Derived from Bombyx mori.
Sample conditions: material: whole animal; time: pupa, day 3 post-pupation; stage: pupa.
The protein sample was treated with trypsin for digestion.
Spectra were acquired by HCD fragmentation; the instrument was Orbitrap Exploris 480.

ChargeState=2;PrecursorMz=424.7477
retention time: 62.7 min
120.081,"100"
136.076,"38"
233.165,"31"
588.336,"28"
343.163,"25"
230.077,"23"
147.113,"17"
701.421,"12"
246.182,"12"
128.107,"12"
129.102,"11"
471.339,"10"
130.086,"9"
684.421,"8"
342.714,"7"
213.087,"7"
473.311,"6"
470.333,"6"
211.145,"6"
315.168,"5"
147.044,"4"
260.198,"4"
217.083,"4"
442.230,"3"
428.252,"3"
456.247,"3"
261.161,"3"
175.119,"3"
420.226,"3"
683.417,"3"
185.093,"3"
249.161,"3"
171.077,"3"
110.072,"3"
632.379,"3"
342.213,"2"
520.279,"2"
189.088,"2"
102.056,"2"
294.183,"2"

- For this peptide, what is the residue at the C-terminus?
  Residue: lysine (K).

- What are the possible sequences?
  #1 FIDNIVK - 0.98

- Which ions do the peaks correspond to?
  120.081: F immonium | 129.102: y1-H2O | 130.086: y1-NH3 | 147.113: y1 | 230.077: int DN | 233.165: a2 | 246.182: y2 | 261.161: b2 | 343.163: int IDN | 442.230: int DNIV | 456.247: int IDNI | 473.311: y4 | 588.336: y5 | 683.417: y6-H2O | 701.421: y6

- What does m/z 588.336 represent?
  mz=588.336; ion=y5; description=the last 5 residues (DNIVK), charge 1+

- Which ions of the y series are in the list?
  y1, y2, y4, y5 and y6.

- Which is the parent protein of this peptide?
  Adenosine deaminase (A0A8R2R078), residues 486 to 492.